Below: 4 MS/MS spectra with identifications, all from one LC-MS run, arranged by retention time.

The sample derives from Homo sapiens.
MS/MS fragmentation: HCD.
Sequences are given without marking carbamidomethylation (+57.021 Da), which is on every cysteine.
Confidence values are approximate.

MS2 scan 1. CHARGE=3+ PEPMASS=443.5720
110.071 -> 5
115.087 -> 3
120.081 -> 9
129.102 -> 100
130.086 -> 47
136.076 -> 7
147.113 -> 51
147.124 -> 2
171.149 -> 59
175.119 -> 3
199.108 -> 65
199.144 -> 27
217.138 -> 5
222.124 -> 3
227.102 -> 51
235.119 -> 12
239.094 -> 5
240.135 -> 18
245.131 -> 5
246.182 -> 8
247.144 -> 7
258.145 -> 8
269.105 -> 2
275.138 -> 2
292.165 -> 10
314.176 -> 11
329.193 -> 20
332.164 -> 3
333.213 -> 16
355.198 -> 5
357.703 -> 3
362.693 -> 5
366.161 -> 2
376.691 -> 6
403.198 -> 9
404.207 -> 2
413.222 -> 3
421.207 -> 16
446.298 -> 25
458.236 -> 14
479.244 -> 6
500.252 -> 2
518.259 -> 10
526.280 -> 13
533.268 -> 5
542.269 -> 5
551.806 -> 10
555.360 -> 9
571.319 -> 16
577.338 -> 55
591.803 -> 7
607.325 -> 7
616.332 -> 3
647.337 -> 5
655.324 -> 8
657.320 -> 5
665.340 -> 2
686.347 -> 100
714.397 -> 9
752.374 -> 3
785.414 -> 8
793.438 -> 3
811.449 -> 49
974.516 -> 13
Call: PEKYPHMLSVK (prob. 99%)
Assignments: immonium H 110.071 | y1-H2O 129.102 | y1-NH3 130.086 | immonium Y 136.076 | y1 147.113 | a2 199.108 | int(ML-CO) 217.138 | b2 227.102 | int(PH) 235.119 | int(EK-H2O) 240.135 | int(ML) 245.131 | y2 246.182 | int(EK) 258.145 | int(HM) 269.105 | int(KY) 292.165 | int(MLS) 332.164 | y3 333.213 | b3 355.198 | y6++ 357.703 | int(PHM) 366.161 | b6++ 376.691 | int(EKY-H2O) 403.198 | int(EKY) 421.207 | y4 446.298 | y8-NH3++ 479.244 | b4-H2O 500.252 | b4 518.259 | int(KYPH) 526.280 | b9-H2O++ 533.268 | b9++ 542.269 | y9++ 551.806 | y5 577.338 | b10++ 591.803 | y10-H2O++ 607.325 | y10++ 616.332 | int(PHMLSV) 665.340 | y6 714.397 | b6 752.374 | y7-H2O 793.438 | y7 811.449 | y8 974.516

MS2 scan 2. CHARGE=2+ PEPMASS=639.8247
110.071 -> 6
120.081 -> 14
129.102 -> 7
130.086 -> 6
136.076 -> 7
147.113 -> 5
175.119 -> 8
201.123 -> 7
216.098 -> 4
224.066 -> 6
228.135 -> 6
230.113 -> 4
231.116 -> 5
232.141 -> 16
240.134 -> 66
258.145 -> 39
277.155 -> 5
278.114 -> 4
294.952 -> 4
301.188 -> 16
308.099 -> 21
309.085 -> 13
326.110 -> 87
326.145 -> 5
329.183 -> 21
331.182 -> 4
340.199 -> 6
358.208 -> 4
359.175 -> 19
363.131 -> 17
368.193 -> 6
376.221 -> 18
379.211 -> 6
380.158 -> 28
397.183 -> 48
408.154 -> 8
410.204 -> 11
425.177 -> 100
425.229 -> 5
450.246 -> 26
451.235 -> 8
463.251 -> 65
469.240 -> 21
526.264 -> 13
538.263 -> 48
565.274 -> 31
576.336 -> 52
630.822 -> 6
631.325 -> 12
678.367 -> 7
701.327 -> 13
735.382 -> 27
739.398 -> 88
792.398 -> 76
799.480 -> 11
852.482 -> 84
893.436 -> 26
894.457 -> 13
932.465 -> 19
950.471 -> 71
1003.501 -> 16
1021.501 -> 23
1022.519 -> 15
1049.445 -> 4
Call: GSLAGTGGLDAFGR (prob. 99%)
Assignments: immonium F 120.081 | y1 175.119 | int(GTG) 216.098 | int(GGL) 228.135 | int(AGT) 230.113 | y2 232.141 | b3-H2O 240.134 | b3 258.145 | a4 301.188 | b4 329.183 | y7++ 368.193 | y3 379.211 | y4 450.246 | b6-H2O 469.240 | b7-H2O 526.264 | y5 565.274 | prec-H2O++ 630.822 | y6 678.367 | y7 735.382 | y8 792.398 | y9 893.436 | y10-H2O 932.465 | y10 950.471 | y11-H2O 1003.501 | y11 1021.501

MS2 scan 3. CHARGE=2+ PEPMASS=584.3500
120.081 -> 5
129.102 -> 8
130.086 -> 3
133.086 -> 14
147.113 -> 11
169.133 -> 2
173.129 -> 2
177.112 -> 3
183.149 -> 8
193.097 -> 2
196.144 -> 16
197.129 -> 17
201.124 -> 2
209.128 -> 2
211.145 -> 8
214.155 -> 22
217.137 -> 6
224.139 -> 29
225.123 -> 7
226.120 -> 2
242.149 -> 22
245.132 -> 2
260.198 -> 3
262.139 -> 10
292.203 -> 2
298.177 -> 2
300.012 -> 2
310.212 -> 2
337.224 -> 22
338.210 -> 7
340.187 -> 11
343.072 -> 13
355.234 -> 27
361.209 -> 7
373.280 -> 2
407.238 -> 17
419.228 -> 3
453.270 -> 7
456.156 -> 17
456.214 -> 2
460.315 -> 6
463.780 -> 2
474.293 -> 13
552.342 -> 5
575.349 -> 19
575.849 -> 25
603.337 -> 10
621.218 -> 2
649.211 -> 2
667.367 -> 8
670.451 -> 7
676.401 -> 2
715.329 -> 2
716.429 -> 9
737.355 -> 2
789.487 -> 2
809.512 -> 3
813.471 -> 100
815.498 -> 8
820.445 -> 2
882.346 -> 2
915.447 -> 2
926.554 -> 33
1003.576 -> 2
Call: QLLPLELVDK (prob. 99%)
Assignments: y1-H2O 129.102 | y1-NH3 130.086 | y1 147.113 | int(LP-CO) 183.149 | int(LP) 211.145 | a2 214.155 | b2-H2O 224.139 | b2-NH3 225.123 | b2 242.149 | y2 262.139 | b3-H2O 337.224 | b3-NH3 338.210 | int(PLE) 340.187 | b3 355.234 | y3 361.209 | y7++ 407.238 | int(LPLE) 453.270 | y8++ 463.780 | y4 474.293 | int(PLELV) 552.342 | prec-H2O++ 575.349 | prec-NH3++ 575.849 | y5 603.337 | int(PLELVD) 667.367 | b6-H2O 676.401 | y6 716.429 | b7-H2O 789.487 | y7 813.471 | y8 926.554 | b9-H2O 1003.576

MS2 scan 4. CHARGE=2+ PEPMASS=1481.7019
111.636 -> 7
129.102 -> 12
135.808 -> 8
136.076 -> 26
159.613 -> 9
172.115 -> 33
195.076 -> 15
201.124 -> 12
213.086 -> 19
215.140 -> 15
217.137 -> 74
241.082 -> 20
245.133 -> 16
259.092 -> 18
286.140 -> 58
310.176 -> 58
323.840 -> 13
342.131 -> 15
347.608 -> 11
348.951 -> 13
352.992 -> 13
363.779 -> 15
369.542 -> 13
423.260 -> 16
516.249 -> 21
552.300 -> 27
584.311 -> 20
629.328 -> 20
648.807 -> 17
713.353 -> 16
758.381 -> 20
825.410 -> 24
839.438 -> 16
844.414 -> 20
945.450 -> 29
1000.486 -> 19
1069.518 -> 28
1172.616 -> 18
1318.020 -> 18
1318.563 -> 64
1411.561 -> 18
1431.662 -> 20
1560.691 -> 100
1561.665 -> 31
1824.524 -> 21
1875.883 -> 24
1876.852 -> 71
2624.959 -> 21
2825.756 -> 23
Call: MILGDVEETVTTIEIDEETYEEIYK (prob. 99%)
Assignments: y1-H2O 129.102 | immonium Y 136.076 | int(TV) 201.124 | int(TI) 215.140 | a2 217.137 | int(EE-H2O) 241.082 | b2 245.133 | int(EE) 259.092 | int(LGD) 286.140 | y2 310.176 | y3 423.260 | y4 552.300 | b6 629.328 | b7 758.381 | y6 844.414 | y7 945.450 | b10-H2O 1069.518 | y10 1318.563 | y11 1431.662 | y12 1560.691 | y15 1875.883